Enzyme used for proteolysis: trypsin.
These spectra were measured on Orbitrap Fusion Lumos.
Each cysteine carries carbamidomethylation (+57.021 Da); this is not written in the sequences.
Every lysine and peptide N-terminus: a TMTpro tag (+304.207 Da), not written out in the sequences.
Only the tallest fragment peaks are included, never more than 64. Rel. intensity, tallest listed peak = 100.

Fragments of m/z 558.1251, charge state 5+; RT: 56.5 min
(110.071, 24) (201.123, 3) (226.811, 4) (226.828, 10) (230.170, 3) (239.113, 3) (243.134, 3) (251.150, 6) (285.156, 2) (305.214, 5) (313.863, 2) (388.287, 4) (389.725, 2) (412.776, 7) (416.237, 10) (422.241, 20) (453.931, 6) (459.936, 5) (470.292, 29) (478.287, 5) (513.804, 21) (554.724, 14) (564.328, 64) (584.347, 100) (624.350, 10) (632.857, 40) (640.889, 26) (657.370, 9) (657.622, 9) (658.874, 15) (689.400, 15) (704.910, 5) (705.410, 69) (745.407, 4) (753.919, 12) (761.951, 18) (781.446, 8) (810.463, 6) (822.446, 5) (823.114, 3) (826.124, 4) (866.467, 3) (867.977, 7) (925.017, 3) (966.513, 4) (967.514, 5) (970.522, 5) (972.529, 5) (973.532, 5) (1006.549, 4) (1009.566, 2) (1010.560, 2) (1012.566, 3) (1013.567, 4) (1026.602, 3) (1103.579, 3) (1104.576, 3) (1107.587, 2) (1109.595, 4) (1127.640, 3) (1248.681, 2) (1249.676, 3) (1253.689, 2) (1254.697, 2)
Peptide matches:
1. SKDIDIELHTAGQYKR | secure
Mods: only the fixed ones; Molecular formula: C105[13C]21H207N27[15N]6O36; Monoisotopic mass: 2785.5908 Da; Precursor mass error: -0.6 ppm; Backbone bonds with an ion: 10 of 15; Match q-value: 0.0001; Neutral mass: 2785.589 Da
What each peak is: immonium H = 110.07; internal HT = 239.11; internal IE = 243.13; internal LH = 251.15; tag ion = 305.21; b2++ = 412.78; y8+++ = 422.24; y9+++ = 459.94; b3++ = 470.29; y5++ = 478.29; y6++ = 513.80; p-NH3^5 = 554.72; y7++ = 564.33; b5++ = 584.35; y8-NH3++ = 624.35; y8++ = 632.86; b6++ = 640.89; y9++ = 689.40; b7++ = 705.41; y10-NH3++ = 745.41; y10++ = 753.92; b8++ = 761.95; y11++ = 810.46; y12++ = 867.98; y6-NH3 = 1009.57; y6 = 1026.60; y7 = 1127.64